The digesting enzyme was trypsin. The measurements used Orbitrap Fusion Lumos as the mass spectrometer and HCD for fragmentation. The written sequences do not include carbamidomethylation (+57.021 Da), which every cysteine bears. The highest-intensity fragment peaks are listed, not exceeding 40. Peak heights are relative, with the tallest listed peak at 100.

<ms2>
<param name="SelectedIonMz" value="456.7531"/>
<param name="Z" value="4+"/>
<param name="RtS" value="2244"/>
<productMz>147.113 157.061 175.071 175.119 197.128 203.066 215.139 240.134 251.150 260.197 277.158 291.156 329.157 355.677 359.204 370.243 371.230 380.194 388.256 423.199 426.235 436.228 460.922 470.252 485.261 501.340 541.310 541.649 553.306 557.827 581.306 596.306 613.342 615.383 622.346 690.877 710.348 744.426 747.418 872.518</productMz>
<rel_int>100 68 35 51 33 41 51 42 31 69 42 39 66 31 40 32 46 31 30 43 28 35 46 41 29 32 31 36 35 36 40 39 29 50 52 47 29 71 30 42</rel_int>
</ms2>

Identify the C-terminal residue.
Residue: lysine (K).

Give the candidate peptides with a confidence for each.
SDKLHELEKENLQLK - 99%

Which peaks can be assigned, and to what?
147.113 → y1
744.426 → y6
260.197 → y2
622.346 → y10^2
615.383 → y5
690.877 → y11^2
371.230 → y3-17
460.922 → y11^3
872.518 → y7
203.066 → b2
581.306 → b5
291.156 → b5^2
596.306 → b10-18^2
541.649 → y13^3 iso1
557.827 → y9^2
553.306 → a5
175.071 → a2
501.340 → y4
370.243 → y3-18
251.150 → int LH
541.310 → y13^3
380.194 → int LHE
355.677 → b6^2
747.418 → y12^2
388.256 → y3
613.342 → y10-18^2
710.348 → b6
426.235 → b4-18

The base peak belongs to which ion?
m/z 147.113, ion y1, the last residue (K), charge 1+.

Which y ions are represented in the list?
y1, y2, y3, y4, y5, y6, y7, y9, y10, y11, y12 and y13.